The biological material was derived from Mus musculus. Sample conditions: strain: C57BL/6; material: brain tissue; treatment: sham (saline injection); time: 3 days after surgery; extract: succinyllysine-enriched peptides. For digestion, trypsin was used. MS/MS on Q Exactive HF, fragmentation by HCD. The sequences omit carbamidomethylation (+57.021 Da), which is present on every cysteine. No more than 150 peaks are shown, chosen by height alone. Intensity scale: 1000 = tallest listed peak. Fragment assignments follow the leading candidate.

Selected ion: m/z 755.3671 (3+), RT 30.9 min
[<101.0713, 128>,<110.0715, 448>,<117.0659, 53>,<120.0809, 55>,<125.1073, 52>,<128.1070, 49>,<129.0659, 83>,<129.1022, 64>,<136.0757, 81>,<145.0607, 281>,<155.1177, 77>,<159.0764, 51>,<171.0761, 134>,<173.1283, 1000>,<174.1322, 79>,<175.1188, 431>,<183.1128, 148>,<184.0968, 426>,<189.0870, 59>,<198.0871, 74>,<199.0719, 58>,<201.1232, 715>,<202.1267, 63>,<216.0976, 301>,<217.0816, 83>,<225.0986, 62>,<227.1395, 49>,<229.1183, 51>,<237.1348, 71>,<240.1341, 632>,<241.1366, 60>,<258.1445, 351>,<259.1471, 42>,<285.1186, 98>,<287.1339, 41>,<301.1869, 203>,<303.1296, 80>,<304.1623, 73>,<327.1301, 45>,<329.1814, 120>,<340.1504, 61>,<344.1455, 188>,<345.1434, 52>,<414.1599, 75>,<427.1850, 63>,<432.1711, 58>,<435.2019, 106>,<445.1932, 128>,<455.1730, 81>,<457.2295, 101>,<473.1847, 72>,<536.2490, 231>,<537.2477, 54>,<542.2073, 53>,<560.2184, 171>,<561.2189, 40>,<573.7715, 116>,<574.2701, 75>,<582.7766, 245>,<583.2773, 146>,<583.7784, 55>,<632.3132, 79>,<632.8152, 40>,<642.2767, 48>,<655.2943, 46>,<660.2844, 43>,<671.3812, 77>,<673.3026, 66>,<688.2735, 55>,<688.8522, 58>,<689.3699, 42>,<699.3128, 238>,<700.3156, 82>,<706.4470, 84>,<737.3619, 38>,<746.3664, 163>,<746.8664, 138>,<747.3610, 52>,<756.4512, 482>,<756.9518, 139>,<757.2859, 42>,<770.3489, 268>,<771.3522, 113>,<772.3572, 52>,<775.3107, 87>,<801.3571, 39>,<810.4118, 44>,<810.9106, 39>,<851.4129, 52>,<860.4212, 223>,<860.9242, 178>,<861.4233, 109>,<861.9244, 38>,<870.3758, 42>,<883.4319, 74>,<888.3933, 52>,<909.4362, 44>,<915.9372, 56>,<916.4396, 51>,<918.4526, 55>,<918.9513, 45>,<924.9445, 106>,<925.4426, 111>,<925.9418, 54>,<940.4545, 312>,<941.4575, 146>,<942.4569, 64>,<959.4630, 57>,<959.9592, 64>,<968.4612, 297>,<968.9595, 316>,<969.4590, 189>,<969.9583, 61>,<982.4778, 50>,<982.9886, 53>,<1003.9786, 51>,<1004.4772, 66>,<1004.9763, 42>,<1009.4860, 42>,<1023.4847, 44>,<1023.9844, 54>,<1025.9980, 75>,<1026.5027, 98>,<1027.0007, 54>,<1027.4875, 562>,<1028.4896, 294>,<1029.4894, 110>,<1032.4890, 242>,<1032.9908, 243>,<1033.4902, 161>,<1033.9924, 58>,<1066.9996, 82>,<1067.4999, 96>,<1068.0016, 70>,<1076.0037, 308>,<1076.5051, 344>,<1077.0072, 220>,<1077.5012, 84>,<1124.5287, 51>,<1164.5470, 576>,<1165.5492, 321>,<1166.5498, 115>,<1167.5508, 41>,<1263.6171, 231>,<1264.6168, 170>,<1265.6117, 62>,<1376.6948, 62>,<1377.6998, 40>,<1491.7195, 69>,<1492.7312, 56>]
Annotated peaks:
175.1188 → y1
304.1623 → y2
435.2019 → y3
536.2490 → y4
699.3128 → y5
770.3489 → y6
883.4319 → y7
940.4545 → y8
1027.4875 → y9
1164.5470 → y10
582.7766 → y10^2
1263.6171 → y11
632.3132 → y11^2
1376.6948 → y12
688.8522 → y12^2
1491.7195 → y13
746.3664 → y13^2
860.4212 → y14^2
924.9445 → y15^2
968.4612 → y16^2
1003.9786 → y17^2
1032.4890 → y18^2
1076.0037 → y19^2
201.1232 → b2
258.1445 → b3
329.1814 → b4
888.3933 → b8
287.1339 → y2-NH3
1009.4860 → y9-H2O
573.7715 → y10-H2O^2
737.3619 → y13-H2O^2
851.4129 → y14-H2O^2
915.9372 → y15-H2O^2
1023.4847 → y18-H2O^2
1066.9996 → y19-H2O^2
183.1128 → b2-H2O
240.1341 → b3-H2O
870.3758 → b8-H2O
173.1283 → a2
301.1869 → a4
101.0713 → internal-GA-CO
117.0659 → internal-SG-CO
129.0659 → internal-GA
145.0607 → internal-SG
159.0764 → internal-AS
189.0870 → internal-SE-CO
198.0871 → internal-SGA-H2O
199.0719 → internal-SE-H2O
216.0976 → internal-SGA
217.0816 → internal-SE
225.0986 → internal-HS
229.1183 → internal-DI
237.1348 → internal-VH
303.1296 → internal-SGAS
344.1455 → internal-K(succ)D
427.1850 → internal-SEK(succ)-H2O
445.1932 → internal-SEK(succ)
457.2295 → internal-K(succ)DI
473.1847 → internal-EK(succ)D
560.2184 → internal-SEK(succ)D
110.0715 → immonium H
136.0757 → immonium Y
174.1322 → a2+i
202.1267 → b2+i
241.1366 → b3-H2O+i
259.1471 → b3+i
537.2477 → y4+i
561.2189 → internal-SEK(succ)D+i
574.2701 → y10-H2O^2+i
583.2773 → y10^2+i
583.7784 → y10^2+2i
632.8152 → y11^2+i
700.3156 → y5+i
746.8664 → y13^2+i
771.3522 → y6+i
772.3572 → y6+2i
860.9242 → y14^2+i
861.4233 → y14^2+2i
861.9244 → y14^2+3i
916.4396 → y15-H2O^2+i
925.4426 → y15^2+i
925.9418 → y15^2+2i
941.4575 → y8+i
942.4569 → y8+2i
968.9595 → y16^2+i
969.4590 → y16^2+2i
969.9583 → y16^2+3i
1004.4772 → y17^2+i
1004.9763 → y17^2+2i
1023.9844 → y18-H2O^2+i
1028.4896 → y9+i
1029.4894 → y9+2i
1032.9908 → y18^2+i
1033.4902 → y18^2+2i
1033.9924 → y18^2+3i
1067.4999 → y19-H2O^2+i
1068.0016 → y19-H2O^2+2i
1076.5051 → y19^2+i
1077.0072 → y19^2+2i
1077.5012 → y19^2+3i
1165.5492 → y10+i
1166.5498 → y10+2i
1167.5508 → y10+3i
1264.6168 → y11+i
1265.6117 → y11+2i
1377.6998 → y12+i
1492.7312 → y13+i
Putative IDs:
#1 ISGASEK(succ)DIVHSGLAYTMER (near certain)
Monoisotopic mass: 2263.0791 Da | Precursor mass error: +0.2 ppm | Share of listed intensity explained: 83% | Bonds covered: 19 of 19 | From protein: Glutamate dehydrogenase 1, mitochondrial (Glud1, P26443) | Neutral mass: 2263.079 Da